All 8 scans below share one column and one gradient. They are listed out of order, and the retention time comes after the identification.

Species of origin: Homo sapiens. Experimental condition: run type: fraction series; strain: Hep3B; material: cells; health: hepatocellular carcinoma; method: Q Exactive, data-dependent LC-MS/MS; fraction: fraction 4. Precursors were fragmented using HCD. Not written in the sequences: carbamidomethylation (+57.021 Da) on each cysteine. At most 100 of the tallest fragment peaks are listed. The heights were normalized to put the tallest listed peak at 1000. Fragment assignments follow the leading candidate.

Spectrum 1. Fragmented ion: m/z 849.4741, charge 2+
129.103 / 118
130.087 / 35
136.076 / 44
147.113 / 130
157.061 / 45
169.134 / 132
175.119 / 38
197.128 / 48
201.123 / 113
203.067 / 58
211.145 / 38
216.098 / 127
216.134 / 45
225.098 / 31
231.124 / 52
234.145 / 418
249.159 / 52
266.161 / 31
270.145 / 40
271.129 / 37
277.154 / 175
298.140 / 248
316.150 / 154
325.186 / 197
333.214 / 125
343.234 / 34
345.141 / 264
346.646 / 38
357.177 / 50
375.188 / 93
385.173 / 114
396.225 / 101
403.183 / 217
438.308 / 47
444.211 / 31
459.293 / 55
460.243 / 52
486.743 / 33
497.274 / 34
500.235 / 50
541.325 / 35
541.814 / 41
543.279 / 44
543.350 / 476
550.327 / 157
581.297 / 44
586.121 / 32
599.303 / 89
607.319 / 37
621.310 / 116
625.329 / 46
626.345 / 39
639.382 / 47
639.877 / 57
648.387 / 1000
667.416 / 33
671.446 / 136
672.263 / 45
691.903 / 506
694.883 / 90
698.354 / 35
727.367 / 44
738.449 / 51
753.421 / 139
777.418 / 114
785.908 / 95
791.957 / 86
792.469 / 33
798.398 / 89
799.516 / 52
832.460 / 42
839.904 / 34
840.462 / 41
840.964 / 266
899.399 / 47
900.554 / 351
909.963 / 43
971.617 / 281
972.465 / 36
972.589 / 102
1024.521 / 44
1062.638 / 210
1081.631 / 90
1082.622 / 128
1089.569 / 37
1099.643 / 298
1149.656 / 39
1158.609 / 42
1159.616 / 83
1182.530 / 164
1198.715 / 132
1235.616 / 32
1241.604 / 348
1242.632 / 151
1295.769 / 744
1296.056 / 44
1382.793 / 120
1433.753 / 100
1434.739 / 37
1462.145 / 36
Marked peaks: y1 +K = 147.113; y2 +S = 234.145; y3 +V = 333.214; y5 +PL = 543.350; y6 +K = 671.446; y8 +TQ = 900.554; y10 +QA = 1099.643; y10^2+ = 550.327; y11 +V = 1198.715; y12 +P = 1295.769; y12^2+ = 648.387; y13 +S = 1382.793; y13^2+ = 691.903; y15^2+ +SL = 791.957; b2 +N(deam)S = 203.067; b3 +L = 316.150; b4 +S = 403.183; b5 +P = 500.235; b6 +V = 599.303; b7 +Q = 727.367; b8 +A = 798.398; y1-18 = 129.103; y1-17 = 130.087; y2-18 = 216.134; y10-18 = 1081.631; y10-17 = 1082.622; y10-18^2+ = 541.325; y10-17^2+ = 541.814; y12-18^2+ = 639.382; y12-17^2+ = 639.877; b3-18 = 298.140; b4-18 = 385.173; b6-18 = 581.297; b12-17 = 1235.616; a4 = 375.188; precursor-18^2+ = 840.462; precursor-17^2+ = 840.964; internal-PV-28 = 169.134; internal-PV = 197.128; internal-SL = 201.123; internal-PL = 211.145; internal-PVQ = 325.186; internal-PVQA = 396.225; internal-KPLV = 438.308; internal-PVQAT = 497.274; internal-PVQATQ = 625.329
Hits:
#1 N(deam)SLSPVQATQKPLVSK: secure
RT (min): 22.7

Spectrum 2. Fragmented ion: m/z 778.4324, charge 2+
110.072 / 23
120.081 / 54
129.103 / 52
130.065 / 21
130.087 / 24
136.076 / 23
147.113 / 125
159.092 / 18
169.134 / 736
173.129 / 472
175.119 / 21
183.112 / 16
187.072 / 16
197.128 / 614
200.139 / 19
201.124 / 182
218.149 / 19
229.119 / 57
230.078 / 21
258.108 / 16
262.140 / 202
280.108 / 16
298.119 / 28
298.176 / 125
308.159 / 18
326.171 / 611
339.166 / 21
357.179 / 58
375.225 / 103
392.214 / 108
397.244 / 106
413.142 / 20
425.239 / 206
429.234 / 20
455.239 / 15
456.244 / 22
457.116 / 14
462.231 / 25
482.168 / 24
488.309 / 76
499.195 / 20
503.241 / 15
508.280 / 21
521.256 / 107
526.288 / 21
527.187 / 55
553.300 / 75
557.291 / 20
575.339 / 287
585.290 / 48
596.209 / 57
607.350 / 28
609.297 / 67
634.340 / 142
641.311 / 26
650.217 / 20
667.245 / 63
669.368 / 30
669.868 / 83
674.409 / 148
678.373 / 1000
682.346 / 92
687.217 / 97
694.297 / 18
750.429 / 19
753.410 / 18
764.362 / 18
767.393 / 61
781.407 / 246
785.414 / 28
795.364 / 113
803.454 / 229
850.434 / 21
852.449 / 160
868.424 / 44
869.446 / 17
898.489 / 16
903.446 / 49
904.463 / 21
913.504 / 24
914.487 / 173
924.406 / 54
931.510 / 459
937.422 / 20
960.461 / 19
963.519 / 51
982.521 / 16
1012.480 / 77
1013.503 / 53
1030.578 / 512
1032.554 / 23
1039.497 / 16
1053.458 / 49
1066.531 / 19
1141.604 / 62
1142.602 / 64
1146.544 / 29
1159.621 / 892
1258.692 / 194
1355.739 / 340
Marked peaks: y1 +K = 147.113; y2 +D = 262.140; y3 +L = 375.225; y4 +L = 488.309; y5 +S = 575.339; y6 +V = 674.409; y7 +E = 803.454; y8 +Q = 931.510; y9 +V = 1030.578; y10 +E = 1159.621; y11 +V = 1258.692; y12 +P = 1355.739; y12^2+ = 678.373; b2 +SL = 201.124; b3 +P = 298.176; b4 +V = 397.244; b5 +E = 526.288; b7 +VQ = 753.410; y1-18 = 129.103; y1-17 = 130.087; y8-18 = 913.504; y8-17 = 914.487; y10-18 = 1141.604; y10-17 = 1142.602; y12-18^2+ = 669.368; y12-17^2+ = 669.868; b2-18 = 183.112; b5-18 = 508.280; b6-18 = 607.350; b9-18 = 963.519; a2 = 173.129; internal-PV-28 = 169.134; internal-PV = 197.128; internal-VE = 229.119; internal-QE = 258.108; internal-PVE-18 = 308.159; internal-PVE = 326.171; internal-EVQ-18 = 339.166; internal-EVQ = 357.179; internal-PVEV = 425.239; internal-EVSL = 429.234; internal-VEVQ = 456.244; internal-PVEVQ = 553.300
Hits:
#1 SLPVEVQEVSLLDK: secure
RT (min): 39.5

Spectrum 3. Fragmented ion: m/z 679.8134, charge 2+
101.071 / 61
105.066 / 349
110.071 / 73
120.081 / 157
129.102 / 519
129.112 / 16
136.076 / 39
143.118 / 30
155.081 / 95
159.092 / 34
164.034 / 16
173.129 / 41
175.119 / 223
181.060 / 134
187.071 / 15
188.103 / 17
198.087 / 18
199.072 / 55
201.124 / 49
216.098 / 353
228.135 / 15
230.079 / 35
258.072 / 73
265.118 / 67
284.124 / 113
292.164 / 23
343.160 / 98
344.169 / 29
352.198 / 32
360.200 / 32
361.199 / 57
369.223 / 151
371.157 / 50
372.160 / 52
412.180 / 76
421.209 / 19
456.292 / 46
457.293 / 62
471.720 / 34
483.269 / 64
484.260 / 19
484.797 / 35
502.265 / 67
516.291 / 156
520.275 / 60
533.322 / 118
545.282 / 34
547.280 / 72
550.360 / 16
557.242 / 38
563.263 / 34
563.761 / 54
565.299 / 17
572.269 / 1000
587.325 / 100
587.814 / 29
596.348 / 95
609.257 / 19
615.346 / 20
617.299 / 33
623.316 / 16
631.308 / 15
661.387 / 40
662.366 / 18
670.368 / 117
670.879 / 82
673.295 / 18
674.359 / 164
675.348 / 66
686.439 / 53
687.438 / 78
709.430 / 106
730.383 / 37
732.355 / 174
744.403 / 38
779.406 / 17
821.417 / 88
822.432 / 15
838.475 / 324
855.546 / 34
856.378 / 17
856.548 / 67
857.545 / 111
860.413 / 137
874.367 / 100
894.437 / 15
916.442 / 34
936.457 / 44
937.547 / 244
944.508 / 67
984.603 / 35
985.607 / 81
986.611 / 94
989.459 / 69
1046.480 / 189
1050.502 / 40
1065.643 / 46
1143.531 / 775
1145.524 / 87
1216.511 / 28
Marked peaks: y1 +R = 175.119; y2 +W = 361.199; y3 +W = 547.280; y5 +GQ = 732.355; y6 +Q = 860.413; y7 +E = 989.459; y8 +G = 1046.480; y9 +P = 1143.531; y9^2+ = 572.269; b2 +SQ = 216.098; y2-17 = 344.169; y9-18^2+ = 563.263; y9-17^2+ = 563.761; b2-18 = 198.087; b2-17 = 199.072; b6-18 = 609.257; a2 = 188.103; internal-PGE = 284.124; internal-QPGE = 412.180; immonium Q = 101.071; immonium R = 129.112; immonium W = 159.092
Hits:
#1 SQPGEQGQWWR: secure
Probably co-isolated: TGFHETSNINDFSAGVANR, charge 3, m/z 679.65; its peaks: y3 = 360.200; y5 = 516.291; y6 = 587.325; b6 = 673.295; y7 = 674.359; b8 = 874.367; y9 = 936.457; y10 = 1050.502
RT (min): 24.7

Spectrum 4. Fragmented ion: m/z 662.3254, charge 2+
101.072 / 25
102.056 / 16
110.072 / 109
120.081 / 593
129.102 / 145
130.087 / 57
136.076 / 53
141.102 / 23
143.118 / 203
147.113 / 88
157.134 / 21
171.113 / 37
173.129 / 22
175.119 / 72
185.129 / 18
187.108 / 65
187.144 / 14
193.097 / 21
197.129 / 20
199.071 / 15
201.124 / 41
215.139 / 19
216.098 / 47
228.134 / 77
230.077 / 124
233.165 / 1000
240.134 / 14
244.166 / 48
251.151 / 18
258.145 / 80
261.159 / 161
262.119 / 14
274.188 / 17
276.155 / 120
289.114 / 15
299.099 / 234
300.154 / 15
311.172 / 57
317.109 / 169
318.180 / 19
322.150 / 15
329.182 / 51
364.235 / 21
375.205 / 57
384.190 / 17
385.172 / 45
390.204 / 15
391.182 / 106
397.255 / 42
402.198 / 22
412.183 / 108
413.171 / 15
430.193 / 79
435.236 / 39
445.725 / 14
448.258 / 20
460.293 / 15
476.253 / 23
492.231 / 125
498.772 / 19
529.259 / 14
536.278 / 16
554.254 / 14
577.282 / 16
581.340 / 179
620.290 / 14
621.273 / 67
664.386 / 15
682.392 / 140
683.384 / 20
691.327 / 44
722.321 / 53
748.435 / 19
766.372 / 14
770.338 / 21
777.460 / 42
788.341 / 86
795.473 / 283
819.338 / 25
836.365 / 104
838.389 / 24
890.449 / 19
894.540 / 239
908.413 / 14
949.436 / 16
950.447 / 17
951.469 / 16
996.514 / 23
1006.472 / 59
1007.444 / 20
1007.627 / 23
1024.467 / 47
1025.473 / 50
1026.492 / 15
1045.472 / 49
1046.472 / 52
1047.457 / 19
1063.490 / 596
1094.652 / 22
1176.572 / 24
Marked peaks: y1 +K = 147.113; y2 +E = 276.155; y3 +N(deam) = 391.182; y4 +T = 492.231; y5 +E = 621.273; y6 +T = 722.321; y7 +N = 836.365; y8 +L = 949.436; y9 +G = 1006.472; y10 +G = 1063.490; y11 +I = 1176.572; b2 +FI = 261.159; b3 +G = 318.180; b4 +G = 375.205; y1-18 = 129.102; y1-17 = 130.087; y2-18 = 258.145; y7-17 = 819.338; y10-18 = 1045.472; y10-17 = 1046.472; a2 = 233.165; internal-IG-28 = 143.118; internal-IG = 171.113; internal-NT = 216.098; internal-LN = 228.134; internal-LNT-18 = 311.172; internal-LNT = 329.182; immonium E = 102.056; immonium F = 120.081; y8 iso1 = 950.447
Hits:
#1 FIGGLNTETN(deam)EK: secure
Probably co-isolated: DNSLVLTPSHIK, charge 2, m/z 662.37; its peaks: b2 = 230.077; b3 = 317.109; y3 = 397.255; b4 = 430.193; b5 = 529.259; y5 = 581.340; y6 = 682.392; y7 = 795.473; y8 = 894.540; y9 = 1007.627; y10 = 1094.652
RT (min): 22.9

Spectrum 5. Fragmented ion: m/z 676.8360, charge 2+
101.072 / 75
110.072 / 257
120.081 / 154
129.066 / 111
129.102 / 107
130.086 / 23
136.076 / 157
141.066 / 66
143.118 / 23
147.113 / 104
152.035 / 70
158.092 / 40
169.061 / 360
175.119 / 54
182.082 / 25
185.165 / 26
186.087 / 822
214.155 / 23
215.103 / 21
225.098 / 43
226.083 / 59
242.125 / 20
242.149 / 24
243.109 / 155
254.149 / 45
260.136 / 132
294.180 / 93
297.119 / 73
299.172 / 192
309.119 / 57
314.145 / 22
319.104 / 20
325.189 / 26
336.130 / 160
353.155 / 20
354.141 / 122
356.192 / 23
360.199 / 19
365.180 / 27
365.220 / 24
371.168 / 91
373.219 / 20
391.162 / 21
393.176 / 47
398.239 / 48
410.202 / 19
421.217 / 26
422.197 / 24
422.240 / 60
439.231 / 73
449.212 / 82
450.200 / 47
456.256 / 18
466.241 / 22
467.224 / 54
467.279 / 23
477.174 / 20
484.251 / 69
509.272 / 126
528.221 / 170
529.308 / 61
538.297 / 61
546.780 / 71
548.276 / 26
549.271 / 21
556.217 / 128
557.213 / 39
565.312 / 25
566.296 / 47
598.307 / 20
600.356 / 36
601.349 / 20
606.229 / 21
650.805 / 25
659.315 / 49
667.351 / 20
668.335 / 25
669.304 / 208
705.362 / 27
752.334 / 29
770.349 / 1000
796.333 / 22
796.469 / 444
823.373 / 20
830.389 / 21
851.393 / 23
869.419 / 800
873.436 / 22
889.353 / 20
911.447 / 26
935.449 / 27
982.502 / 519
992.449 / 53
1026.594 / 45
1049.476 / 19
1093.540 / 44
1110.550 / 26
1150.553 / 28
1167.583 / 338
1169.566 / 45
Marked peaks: y1 +K = 147.113; y2 +F = 294.180; y3 +A = 365.220; y4 +G = 422.240; y5 +S = 509.272; y6 +C = 669.304; y7 +T = 770.349; y8 +V = 869.419; y9 +L = 982.502; y11 +GQ = 1167.583; b2 +GQ = 186.087; b3 +G = 243.109; b4 +Q = 371.168; b5 +L = 484.251; y1-18 = 129.102; y1-17 = 130.086; y7-18 = 752.334; y10-17 = 1093.540; y10-18^2+ = 546.780; y11-17 = 1150.553; b2-17 = 169.061; b3-18 = 225.098; b3-17 = 226.083; b4-18 = 353.155; b4-17 = 354.141; b5-18 = 466.241; b5-17 = 467.224; b6-18 = 565.312; b6-17 = 566.296; a2 = 158.092; a5 = 456.256; internal-GA = 129.066; internal-QL-28 = 214.155; internal-QL = 242.149; internal-GQL = 299.172; internal-QGQ = 314.145; internal-GQLV = 398.239; immonium Q = 101.072; immonium F = 120.081
Hits:
#1 GQGQLVTCSGAFK: secure
RT (min): 21.9

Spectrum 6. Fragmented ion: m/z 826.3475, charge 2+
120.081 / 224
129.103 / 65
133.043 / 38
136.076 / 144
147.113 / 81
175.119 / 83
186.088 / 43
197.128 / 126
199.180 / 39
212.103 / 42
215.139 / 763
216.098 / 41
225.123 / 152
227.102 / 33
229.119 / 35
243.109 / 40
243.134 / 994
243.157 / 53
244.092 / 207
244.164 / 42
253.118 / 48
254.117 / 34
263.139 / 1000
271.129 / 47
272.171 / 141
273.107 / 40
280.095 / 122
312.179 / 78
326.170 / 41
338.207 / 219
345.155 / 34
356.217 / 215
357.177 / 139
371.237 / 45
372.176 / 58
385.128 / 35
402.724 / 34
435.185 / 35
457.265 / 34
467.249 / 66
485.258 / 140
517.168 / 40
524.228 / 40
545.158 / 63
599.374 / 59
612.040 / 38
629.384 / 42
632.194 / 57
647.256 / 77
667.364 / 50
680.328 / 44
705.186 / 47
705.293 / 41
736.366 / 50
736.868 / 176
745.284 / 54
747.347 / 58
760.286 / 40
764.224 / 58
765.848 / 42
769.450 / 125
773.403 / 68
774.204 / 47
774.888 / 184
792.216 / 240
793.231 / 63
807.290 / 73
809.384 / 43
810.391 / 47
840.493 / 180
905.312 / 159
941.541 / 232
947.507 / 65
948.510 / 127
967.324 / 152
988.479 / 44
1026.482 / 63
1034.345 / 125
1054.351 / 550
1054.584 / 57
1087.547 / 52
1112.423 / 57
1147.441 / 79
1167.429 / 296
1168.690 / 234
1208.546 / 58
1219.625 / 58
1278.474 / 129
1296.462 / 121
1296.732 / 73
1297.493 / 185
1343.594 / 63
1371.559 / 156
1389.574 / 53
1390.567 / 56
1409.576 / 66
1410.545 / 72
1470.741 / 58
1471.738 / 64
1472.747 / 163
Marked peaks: y2 +PF = 263.139; y5 +HSC = 647.256; y6 +C = 807.290; y7 +C = 967.324; y8 +S = 1054.351; y9 +L = 1167.429; y10 +E = 1296.462; y11 +L = 1409.576; y11^2+ = 705.293; b2 +EL = 243.134; b3 +L = 356.217; b4 +E = 485.258; b11 = 1389.574; y10-18 = 1278.474; b2-18 = 225.123; b3-18 = 338.207; b4-18 = 467.249; b6-18 = 667.364; b11-18 = 1371.559; a2 = 215.139; a4 = 457.265; internal-CHS = 385.128; internal-SCCH = 545.158; immonium F = 120.081; immonium C(cam) = 133.043; b11 iso1 = 1390.567
Hits:
#1 ELLELSCCHSCPF: secure
RT (min): 37.2

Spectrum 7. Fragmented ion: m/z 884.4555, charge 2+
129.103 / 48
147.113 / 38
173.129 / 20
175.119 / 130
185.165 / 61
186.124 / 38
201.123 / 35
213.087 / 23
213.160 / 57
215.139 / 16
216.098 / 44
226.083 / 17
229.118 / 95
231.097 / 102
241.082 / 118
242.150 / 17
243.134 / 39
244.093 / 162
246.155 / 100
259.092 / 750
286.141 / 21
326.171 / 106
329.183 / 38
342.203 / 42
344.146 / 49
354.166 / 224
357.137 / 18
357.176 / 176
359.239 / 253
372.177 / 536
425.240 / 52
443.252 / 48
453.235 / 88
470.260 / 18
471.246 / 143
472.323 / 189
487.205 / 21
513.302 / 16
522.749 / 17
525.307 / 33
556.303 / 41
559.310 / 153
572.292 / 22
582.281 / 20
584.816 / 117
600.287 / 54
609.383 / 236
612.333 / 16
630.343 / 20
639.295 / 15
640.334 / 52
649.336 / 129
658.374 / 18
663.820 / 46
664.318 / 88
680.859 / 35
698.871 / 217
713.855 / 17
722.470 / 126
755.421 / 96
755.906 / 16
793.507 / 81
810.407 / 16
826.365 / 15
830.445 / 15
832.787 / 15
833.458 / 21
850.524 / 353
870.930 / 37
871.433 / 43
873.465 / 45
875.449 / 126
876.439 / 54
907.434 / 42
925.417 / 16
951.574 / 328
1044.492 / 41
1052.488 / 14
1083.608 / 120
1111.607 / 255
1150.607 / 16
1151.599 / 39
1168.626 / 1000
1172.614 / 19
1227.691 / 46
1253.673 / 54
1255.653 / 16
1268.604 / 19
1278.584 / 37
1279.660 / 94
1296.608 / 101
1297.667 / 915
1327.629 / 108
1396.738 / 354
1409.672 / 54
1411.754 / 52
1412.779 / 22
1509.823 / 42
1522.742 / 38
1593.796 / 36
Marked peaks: y1 +R = 175.119; y2 +A = 246.155; y3 +L = 359.239; y4 +I = 472.323; y5 +H = 609.383; y6 +L = 722.470; y7 +A = 793.507; y8 +G = 850.524; y9 +T = 951.574; y10 +C = 1111.607; y10^2+ = 556.303; y11 +G = 1168.626; y11^2+ = 584.816; y12 +E = 1297.667; y12^2+ = 649.336; y13 +V = 1396.738; y13^2+ = 698.871; y14 +I = 1509.823; y14^2+ = 755.421; b2 +EE = 259.092; b3 +I = 372.177; b4 +V = 471.246; b5 +E = 600.287; b13 = 1409.672; b14 +L = 1522.742; b15 +A = 1593.796; y11-18 = 1150.607; y11-17 = 1151.599; y12-18 = 1279.660; y12-18^2+ = 640.334; b2-18 = 241.082; b3-18 = 354.166; b4-18 = 453.235; b5-18 = 582.281; b6-18 = 639.295; b12-18 = 1278.584; a2 = 231.097; a4 = 443.252; a5 = 572.292; precursor-18^2+ = 875.449; internal-IV-28 = 185.165; internal-VE-28 = 201.123; internal-IV = 213.160; internal-EI-28 = 215.139; internal-VE = 229.118; internal-GAL = 242.150; internal-EI = 243.134; internal-VEG = 286.141; internal-EIV = 342.203
Hits:
#1 EEIVEGCTGALHILAR: secure
RT (min): 31.4

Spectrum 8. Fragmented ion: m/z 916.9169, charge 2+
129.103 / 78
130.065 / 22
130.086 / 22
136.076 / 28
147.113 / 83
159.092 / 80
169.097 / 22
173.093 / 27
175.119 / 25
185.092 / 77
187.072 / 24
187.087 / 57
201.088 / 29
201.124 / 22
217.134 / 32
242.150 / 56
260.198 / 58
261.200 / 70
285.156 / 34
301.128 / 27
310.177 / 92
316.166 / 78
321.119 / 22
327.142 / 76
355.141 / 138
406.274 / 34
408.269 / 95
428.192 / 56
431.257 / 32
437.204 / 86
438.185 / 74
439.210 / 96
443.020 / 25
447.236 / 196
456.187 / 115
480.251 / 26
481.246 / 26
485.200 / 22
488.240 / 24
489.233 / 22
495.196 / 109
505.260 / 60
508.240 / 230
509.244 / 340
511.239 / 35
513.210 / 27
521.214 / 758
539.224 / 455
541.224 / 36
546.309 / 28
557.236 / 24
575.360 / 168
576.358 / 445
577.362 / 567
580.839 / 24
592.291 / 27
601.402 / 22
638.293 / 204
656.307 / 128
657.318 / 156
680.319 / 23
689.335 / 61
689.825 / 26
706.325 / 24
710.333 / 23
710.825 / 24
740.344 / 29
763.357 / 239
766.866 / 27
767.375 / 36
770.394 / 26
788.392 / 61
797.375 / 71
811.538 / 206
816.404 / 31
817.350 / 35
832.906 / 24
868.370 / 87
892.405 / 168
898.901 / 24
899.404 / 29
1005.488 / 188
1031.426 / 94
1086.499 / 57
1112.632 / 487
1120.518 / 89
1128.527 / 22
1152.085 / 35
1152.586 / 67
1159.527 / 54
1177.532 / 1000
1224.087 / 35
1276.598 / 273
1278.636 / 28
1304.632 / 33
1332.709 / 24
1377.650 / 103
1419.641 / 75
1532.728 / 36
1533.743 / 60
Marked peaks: y1 +K = 147.113; y2 +Y = 310.177; y3 +H = 447.236; y4 +V = 546.309; y5 +C = 706.325; y6 +G = 763.357; y7 +E = 892.405; y8 +L = 1005.488; y9 +D = 1120.518; y10 +G = 1177.532; y11 +V = 1276.598; y12 +T = 1377.650; y12^2+ = 689.335; y14^2+ +WT = 832.906; b3 +(pyro)-QGW = 355.141; b4 +T = 456.187; b5 +T = 557.236; b6 +V = 656.307; y1-18 = 129.103; y1-17 = 130.086; y10-18 = 1159.527; y12-18^2+ = 680.319; b4-18 = 438.185; b5-18 = 539.224; b6-18 = 638.293; a3 = 327.142; a4 = 428.192; immonium Y = 136.076; immonium W = 159.092
Hits:
#1 (pyro)-QGWTTVGDLEGCVHYK: secure
RT (min): 37.6